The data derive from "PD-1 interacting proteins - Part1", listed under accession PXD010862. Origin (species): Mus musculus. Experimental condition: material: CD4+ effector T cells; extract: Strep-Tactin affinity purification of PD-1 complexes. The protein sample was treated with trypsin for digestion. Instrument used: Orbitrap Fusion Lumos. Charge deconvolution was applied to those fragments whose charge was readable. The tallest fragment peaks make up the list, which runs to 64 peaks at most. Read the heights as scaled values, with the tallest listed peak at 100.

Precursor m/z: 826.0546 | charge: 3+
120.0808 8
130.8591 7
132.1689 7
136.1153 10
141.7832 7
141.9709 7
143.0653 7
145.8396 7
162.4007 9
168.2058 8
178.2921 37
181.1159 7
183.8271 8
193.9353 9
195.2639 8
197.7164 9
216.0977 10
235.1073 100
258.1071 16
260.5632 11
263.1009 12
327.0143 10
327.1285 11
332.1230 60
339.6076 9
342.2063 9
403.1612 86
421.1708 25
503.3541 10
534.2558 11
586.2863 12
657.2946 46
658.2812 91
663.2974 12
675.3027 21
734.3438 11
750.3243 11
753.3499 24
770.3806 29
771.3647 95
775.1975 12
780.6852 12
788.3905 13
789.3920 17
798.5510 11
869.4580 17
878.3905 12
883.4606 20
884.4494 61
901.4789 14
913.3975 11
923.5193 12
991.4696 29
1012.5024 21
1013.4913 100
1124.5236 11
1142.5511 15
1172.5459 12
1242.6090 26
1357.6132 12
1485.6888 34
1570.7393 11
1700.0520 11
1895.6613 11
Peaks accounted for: nothing assigned
Proposed sequence: no confident match